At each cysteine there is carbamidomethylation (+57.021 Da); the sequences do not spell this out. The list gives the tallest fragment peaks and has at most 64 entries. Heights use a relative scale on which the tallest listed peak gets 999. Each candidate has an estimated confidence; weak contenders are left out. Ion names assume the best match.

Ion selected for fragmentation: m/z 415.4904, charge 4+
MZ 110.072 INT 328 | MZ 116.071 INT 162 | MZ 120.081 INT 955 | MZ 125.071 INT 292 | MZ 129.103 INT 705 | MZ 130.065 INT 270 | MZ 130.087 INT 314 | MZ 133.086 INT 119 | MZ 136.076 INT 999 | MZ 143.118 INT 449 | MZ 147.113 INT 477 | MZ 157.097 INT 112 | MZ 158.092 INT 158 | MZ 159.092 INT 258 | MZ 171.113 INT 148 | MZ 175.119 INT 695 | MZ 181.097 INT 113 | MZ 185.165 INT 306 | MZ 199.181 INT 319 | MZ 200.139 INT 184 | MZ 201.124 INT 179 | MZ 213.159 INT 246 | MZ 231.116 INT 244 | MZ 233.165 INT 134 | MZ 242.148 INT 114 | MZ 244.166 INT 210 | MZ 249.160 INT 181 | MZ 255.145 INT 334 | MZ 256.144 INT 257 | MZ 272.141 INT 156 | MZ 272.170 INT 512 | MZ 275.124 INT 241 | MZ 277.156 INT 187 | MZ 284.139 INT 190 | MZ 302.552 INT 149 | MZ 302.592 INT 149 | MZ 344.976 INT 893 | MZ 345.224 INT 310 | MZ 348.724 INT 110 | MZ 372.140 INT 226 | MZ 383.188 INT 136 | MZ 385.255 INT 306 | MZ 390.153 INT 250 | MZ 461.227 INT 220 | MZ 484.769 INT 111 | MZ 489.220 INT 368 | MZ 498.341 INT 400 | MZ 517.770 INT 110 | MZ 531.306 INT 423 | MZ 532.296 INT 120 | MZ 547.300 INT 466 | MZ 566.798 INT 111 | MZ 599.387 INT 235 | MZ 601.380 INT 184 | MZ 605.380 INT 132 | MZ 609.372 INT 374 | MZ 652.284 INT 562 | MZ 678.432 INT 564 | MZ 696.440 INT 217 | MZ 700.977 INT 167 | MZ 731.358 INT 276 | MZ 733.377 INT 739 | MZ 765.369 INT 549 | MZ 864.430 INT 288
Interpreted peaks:
| m/z | ion |
|---|---|
| 136.076 | imm(Y) |
| 175.119 | y1 |
| 678.432 | y6-H2O |
| 652.284 | b5 |
| 765.369 | b6 |
| 272.170 | y2 |
| 498.341 | y4 |
| 489.220 | b4 |
| 255.145 | y2-NH3 |
| 110.072 | imm(H) |
| 385.255 | y3 |
| 864.430 | b7 |
| 390.153 | b3 |
| 275.124 | b2 |
| 599.387 | y5 |
| 372.140 | b3-H2O |
| 461.227 | a4 |
| 696.440 | y6 |
| 158.092 | y1-NH3 |
| 383.188 | b6++ |
| 348.724 | y6++ |
Best hit: HHDVYIVVPTLLPR
Match confidence: 0.99
Modified residues: none
Elemental formula: C78H123N21O19
Monoisotopic mass: 1657.9304 Da
Error: +1.3 ppm
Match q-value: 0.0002
Organism: Tenebrio molitor

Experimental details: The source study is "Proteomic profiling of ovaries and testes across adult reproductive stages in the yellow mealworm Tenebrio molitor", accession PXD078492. organism=Tenebrio molitor. Recorded for this sample: material: ovary; time: 1 days post-eclosion. Digestion of the proteins employed trypsin. Instrument: Q Exactive HF; fragmentation: HCD.